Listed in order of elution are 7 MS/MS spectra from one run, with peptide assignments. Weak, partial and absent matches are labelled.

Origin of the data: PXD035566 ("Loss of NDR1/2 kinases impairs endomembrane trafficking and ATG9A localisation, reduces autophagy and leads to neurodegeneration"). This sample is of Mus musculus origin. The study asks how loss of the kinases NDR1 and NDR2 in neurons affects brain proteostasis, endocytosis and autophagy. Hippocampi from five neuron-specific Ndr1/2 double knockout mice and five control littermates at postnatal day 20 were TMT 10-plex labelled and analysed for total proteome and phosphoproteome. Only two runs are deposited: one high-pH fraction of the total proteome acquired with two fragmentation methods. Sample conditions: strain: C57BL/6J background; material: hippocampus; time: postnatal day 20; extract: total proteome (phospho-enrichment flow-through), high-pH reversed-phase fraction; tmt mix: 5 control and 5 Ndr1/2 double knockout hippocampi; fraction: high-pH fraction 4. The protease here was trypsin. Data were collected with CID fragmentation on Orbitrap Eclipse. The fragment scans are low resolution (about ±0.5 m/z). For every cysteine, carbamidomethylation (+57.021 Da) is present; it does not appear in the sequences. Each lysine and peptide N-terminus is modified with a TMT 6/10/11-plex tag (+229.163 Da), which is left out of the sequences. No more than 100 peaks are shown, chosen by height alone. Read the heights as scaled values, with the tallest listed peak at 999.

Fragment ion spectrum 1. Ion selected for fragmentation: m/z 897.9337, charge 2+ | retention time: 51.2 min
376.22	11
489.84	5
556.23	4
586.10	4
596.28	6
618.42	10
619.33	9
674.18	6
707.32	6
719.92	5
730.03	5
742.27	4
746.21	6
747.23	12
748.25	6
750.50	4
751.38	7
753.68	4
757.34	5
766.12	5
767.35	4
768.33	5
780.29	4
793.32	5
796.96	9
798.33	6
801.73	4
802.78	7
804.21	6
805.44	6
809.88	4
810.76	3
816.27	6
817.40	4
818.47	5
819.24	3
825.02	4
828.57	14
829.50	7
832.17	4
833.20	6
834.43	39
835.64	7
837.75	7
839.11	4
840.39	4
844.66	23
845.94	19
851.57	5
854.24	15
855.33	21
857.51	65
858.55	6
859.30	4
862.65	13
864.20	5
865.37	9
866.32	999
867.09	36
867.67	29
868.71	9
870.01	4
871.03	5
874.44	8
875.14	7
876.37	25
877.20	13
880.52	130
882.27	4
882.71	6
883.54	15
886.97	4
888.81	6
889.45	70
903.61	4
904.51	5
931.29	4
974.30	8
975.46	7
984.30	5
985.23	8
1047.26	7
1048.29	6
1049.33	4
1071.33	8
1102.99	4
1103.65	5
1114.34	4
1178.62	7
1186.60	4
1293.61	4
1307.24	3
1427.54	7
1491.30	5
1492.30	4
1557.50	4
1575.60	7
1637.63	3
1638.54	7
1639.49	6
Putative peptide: no peptide assigned

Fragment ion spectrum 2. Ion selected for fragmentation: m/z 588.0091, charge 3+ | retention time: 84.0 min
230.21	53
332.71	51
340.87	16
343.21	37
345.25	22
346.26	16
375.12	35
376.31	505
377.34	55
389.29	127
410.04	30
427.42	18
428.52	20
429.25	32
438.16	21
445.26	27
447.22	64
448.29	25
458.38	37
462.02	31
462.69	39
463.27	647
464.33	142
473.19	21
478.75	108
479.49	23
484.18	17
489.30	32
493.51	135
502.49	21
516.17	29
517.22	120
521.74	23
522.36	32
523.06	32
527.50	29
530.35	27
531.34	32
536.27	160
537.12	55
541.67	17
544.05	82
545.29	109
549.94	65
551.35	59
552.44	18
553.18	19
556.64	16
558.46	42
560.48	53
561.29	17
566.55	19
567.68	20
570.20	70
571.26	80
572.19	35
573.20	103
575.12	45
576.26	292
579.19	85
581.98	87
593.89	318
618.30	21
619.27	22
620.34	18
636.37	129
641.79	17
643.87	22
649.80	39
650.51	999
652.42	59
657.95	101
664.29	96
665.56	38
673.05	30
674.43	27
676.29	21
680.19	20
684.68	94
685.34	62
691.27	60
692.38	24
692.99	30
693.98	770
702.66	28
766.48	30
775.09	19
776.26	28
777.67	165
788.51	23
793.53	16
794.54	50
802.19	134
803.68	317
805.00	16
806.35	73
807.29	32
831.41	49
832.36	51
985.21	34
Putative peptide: unknown

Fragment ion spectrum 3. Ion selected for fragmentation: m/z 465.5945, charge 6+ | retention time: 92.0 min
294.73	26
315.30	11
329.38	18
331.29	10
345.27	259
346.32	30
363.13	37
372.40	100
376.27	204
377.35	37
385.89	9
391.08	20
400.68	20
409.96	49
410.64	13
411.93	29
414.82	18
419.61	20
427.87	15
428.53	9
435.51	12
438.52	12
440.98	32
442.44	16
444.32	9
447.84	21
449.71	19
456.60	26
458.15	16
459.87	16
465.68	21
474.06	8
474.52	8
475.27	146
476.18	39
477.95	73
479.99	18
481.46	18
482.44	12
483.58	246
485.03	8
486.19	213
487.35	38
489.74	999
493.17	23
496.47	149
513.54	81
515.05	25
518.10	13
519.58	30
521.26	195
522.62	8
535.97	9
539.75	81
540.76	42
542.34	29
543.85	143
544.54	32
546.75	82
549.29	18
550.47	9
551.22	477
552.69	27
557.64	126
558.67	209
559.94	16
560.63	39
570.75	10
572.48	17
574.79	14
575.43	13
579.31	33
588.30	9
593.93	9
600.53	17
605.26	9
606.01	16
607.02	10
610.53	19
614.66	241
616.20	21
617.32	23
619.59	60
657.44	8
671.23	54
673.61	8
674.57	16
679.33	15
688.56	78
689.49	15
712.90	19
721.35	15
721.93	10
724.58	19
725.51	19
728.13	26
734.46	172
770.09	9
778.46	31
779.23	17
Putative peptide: DFHREAELLTNLQHEHIVK at M+1
ID confidence: very strong, 99%
Assignments: b12-H2O^3 551.22; b1 345.27; y10^3 483.58; b8^2 614.66; y12^3 558.67; y1 376.27; y11^3 521.26; y6^2 496.47; y2 475.27; y2+i 476.18; y1+i 377.35; b11^2 778.46

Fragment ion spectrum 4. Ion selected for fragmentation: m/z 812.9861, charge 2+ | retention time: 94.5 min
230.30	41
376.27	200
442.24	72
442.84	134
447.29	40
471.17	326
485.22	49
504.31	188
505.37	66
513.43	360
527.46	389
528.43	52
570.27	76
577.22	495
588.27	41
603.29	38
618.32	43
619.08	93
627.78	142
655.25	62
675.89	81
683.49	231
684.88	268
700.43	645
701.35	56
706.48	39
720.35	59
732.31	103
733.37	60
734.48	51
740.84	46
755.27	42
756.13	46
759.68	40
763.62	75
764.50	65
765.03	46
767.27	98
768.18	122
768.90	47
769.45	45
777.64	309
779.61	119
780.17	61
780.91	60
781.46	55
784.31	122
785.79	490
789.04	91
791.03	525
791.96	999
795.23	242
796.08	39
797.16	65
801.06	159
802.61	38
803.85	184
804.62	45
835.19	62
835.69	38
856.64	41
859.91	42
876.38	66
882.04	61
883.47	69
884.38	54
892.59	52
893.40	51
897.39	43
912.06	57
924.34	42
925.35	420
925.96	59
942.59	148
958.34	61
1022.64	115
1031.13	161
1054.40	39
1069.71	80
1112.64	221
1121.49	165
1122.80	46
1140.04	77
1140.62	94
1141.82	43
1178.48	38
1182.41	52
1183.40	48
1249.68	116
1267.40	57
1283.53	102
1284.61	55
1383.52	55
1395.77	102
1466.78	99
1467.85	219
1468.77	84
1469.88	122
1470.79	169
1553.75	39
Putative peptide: PGEGLELPVGAK
ID confidence: very strong, 99%
Assignments: y5 700.43; b7 925.35; b3 513.43; b5 or y5-NH3 683.49; y9 1112.64; y1 376.27; y3 504.31; parent-H2O^2 803.85; b9 1121.49; y7 942.59; b11 1249.68; b8 1022.64; b4 570.27; y3+i 505.37; y5+i 701.35; a3 485.22; y2 447.29; y4 603.29

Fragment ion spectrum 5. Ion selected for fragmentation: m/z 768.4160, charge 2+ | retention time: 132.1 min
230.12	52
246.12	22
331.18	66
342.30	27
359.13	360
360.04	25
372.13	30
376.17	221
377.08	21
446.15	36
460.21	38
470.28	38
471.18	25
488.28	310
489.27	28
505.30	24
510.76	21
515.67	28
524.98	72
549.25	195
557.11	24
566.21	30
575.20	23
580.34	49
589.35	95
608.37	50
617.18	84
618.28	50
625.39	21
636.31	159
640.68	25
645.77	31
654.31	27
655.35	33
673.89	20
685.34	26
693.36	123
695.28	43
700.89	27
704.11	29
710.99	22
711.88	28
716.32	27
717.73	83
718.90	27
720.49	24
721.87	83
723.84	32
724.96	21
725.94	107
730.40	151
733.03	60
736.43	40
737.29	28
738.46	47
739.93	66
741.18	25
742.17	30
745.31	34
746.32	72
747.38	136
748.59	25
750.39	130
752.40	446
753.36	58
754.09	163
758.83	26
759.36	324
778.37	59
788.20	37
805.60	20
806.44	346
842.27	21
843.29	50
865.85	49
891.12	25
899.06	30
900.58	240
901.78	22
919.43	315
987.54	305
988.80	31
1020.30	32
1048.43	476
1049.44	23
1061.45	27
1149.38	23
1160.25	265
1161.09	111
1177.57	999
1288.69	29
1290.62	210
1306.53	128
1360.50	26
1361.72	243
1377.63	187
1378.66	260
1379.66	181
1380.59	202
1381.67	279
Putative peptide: EW[+3.9949]SGLLEELAR
ID confidence: strong, 85%
Assignments: y10 1177.57; b7 1048.43; y3 or b1 359.13; b5 806.44; parent-H2O^2 759.36; b6 919.43; y4 488.28; y9 987.54; b10 1361.72; y8 900.58; b9 1290.62; b2 549.25; b3 636.31; y6 730.40; b4 693.36; y10^2 589.35; y5 617.18; a1 331.18; a5 778.37; a3 608.37; y4-H2O 470.28; y4+i 489.27; b7+i 1049.44; y8+i 901.78; y2 246.12

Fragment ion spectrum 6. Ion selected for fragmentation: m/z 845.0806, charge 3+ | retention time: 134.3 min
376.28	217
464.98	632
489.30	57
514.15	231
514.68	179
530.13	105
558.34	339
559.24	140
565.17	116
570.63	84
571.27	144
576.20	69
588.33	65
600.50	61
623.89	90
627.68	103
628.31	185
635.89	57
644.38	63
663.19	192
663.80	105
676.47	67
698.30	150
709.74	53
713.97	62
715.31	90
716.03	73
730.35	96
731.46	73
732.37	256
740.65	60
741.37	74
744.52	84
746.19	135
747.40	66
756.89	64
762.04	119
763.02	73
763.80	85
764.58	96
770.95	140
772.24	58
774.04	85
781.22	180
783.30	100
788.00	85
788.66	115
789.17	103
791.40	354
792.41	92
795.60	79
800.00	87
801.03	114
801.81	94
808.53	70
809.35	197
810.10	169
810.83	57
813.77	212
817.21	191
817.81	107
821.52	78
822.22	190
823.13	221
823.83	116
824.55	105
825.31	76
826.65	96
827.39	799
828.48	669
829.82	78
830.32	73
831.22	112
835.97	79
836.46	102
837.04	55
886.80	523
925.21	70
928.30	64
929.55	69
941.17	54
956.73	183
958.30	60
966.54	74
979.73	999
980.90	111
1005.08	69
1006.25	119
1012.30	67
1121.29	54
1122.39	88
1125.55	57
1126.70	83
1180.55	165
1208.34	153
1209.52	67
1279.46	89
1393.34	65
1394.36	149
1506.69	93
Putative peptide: YGDILHVINASDDEWW[+15.9949]QAR
ID confidence: moderate, 70%
Assignments: b15^2 979.73; b6^2 464.98; b14^2 886.80; b5 791.40; y4-H2O 558.34; b13^2 822.22; b9^2 628.31; b18^2 1180.55; y9 1208.34; y4-H2O+i 559.24; y7 1006.25; b3 565.17; b10^2 663.80; b12^2 764.58; y12 1506.69; b5+i 792.41; y10 1279.46; y4 576.20; y9+i 1209.52; y8 1121.29

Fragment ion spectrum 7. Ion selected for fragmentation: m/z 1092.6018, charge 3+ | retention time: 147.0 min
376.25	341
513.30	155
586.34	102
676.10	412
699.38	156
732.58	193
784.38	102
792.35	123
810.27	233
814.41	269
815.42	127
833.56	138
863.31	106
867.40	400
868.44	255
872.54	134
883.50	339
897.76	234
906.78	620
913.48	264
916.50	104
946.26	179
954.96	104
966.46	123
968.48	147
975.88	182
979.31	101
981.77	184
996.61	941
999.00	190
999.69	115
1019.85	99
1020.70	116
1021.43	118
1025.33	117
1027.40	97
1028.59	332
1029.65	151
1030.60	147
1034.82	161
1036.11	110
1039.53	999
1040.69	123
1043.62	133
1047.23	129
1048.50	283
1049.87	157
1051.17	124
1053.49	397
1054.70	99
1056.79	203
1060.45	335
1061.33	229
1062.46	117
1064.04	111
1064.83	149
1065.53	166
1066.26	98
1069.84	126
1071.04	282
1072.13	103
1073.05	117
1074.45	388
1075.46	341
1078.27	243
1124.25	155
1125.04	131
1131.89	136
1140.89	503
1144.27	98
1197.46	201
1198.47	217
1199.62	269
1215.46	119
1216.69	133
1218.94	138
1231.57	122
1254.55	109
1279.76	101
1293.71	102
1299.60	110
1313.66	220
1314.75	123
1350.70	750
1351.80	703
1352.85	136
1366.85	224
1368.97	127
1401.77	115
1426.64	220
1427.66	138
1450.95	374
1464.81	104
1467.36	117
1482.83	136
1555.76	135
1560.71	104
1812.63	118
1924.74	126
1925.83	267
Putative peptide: DAAVLDVDGLDIQQELPSLSVGPSLHK at M+1
ID confidence: strong, 90%
Also possible: DAAVLDVDGLDIQ[+0.9840]QELPSLSVGPSLHK - very weak, 5%
The extra dalton could be deamidation or an isotope peak.
Assignments, assuming the first: y17^2 1039.53; y11 1350.70; y11+i 1351.80; b15^2 906.78; y11^2 676.10; y6 867.40; y8 1053.49; y1 376.25; b8 1028.59; b6 814.41; b7 913.48; y6+i 868.44; y5 810.27; b11 1313.66; b12 1426.64; b10 1198.47; y12^2 732.58; y16^2 981.77; b5 699.38; y2 513.30; y19^2 1124.25; b8+i 1029.65; b12+i 1427.66; b6+i 815.42; y7 966.46; b11+i 1314.75; y21^2 1231.57; b4 586.34